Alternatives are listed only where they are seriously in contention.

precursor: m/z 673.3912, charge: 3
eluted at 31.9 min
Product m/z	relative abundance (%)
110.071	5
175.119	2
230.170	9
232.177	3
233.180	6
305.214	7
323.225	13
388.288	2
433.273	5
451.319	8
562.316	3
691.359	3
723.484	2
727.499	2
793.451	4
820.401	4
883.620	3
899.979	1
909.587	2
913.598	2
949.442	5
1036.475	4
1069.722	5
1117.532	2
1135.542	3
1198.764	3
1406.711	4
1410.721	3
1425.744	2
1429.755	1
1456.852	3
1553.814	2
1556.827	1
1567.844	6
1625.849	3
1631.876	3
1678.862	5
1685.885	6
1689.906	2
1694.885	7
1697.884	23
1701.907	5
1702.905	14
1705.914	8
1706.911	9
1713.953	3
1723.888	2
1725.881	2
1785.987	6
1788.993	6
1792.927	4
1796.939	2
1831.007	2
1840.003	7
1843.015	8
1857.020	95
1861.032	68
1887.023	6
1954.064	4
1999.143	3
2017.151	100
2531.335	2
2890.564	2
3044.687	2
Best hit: (+304.21)-QEEEESVK(+304.21)K(+304.21)
Posterior probability: 90%
Elemental formula: C69[13C]21H151N15[15N]6O29
Calculated mass: 2017.1513 Da
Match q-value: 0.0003
From protein: YTH domain-containing family protein (Ythdf2, B2GUU1)
Taxon: Rattus norvegicus
Observed mass: 2017.152 Da
Residues the ladder does not order: none
Fragment matches:
305.214 tag ion
433.273 b1
451.319 y1
562.316 b2
691.359 b3
793.451 y8++
820.401 b4
883.620 y2
949.442 b5
1036.475 b6
1069.722 y4
1117.532 b7-H2O
1135.542 b7
1198.764 y5
1456.852 y7
1567.844 b8

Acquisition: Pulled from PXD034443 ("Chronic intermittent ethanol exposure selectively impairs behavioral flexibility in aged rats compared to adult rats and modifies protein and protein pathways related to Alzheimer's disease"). The material is from Rattus norvegicus. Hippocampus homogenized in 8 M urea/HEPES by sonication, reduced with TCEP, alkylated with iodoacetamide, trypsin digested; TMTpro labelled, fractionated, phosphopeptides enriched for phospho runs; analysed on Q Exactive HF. Recorded for this sample: material: hippocampus; time: aged (70 weeks old at start); tmt mix: ethanol gavage and water gavage rats; fraction: 18. The enzyme used for digestion was trypsin. Instrument: Q Exactive HF.